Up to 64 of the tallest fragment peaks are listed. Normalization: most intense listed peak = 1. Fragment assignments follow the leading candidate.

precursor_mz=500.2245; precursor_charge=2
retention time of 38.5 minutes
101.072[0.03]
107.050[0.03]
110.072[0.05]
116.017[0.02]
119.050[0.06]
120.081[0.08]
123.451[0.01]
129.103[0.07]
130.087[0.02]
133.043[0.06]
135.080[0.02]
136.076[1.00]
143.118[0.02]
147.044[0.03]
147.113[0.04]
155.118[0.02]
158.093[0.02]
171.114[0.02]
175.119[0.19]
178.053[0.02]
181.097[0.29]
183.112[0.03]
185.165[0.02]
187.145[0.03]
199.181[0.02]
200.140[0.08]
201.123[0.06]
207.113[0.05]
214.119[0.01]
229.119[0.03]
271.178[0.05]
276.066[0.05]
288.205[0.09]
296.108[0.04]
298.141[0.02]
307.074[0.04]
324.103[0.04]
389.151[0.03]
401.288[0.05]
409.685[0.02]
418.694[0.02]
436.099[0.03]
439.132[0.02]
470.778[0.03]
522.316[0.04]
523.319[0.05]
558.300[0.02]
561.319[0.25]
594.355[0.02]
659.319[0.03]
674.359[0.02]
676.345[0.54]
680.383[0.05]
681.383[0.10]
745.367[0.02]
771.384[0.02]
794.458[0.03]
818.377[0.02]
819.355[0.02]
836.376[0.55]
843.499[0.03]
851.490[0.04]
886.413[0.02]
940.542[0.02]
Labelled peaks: 133.043 imm C(cam), 136.076 imm Y, 158.093 y1-NH3, 175.119 y1, 271.178 y2-NH3, 276.066 int. C[Carbamidomethyl]D, 288.205 y2, 296.108 a2, 324.103 b2, 389.151 int. DC[Carbamidomethyl]L, 401.288 y3, 409.685 y6-H2O++, 418.694 y6++, 436.099 int. C[Carbamidomethyl]DC[Carbamidomethyl], 439.132 b3, 561.319 y4, 659.319 y5-NH3, 676.345 y5, 819.355 y6-NH3, 836.376 y6
Best match: YC[Carbamidomethyl]DC[Carbamidomethyl]LLR, probability 99%
Modified residues: carbamidomethylation on C2 and carbamidomethylation on C4
Elemental formula: C41H66N12O13S2
Calculated mass: 998.4314 Da
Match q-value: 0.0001

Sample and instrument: Cleaved with trypsin. Spectra were acquired by HCD fragmentation; the instrument was Q Exactive.